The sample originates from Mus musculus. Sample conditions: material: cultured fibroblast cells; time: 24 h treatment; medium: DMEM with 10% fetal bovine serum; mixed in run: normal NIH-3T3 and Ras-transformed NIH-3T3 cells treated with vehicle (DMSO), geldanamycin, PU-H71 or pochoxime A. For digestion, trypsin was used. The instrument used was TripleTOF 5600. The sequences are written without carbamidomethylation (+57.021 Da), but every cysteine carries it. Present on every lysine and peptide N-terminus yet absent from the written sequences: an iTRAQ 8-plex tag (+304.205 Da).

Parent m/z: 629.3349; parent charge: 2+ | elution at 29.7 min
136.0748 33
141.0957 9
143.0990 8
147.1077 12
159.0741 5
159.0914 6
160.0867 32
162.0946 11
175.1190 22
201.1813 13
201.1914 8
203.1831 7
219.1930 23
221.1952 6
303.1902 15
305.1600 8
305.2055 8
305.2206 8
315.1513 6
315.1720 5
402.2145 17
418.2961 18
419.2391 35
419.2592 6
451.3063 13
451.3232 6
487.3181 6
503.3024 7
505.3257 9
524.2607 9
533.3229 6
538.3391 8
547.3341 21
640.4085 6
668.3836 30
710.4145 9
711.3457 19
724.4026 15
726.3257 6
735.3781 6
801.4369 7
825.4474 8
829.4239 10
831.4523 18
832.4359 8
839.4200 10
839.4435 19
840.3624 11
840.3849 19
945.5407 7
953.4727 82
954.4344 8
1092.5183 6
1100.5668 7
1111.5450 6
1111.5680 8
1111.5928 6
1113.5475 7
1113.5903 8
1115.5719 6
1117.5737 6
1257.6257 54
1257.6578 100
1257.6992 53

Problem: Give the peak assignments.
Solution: 419.24 y3, 136.07 Imm-Y, 175.12 y1, 547.33 b2, 711.35 y5, 839.44 b4, 840.38 y6, 418.30 b1, 402.21 y3-17, 305.16 y2-17

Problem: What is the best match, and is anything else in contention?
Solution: IEYEPFR, probability 0.90

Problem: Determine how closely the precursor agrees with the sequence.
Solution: Against the calculated m/z of 629.3427, the error is -12.4 ppm.

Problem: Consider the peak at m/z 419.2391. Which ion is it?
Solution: The m/z 419.2391 peak is y3, meaning the last 3 residues (PFR), charge 1+.

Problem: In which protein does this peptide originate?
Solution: Probable ATP-dependent RNA helicase DDX46 (Ddx46, Q569Z5), residues 326 to 332.

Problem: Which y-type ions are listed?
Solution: y1, y3, y5 and y6.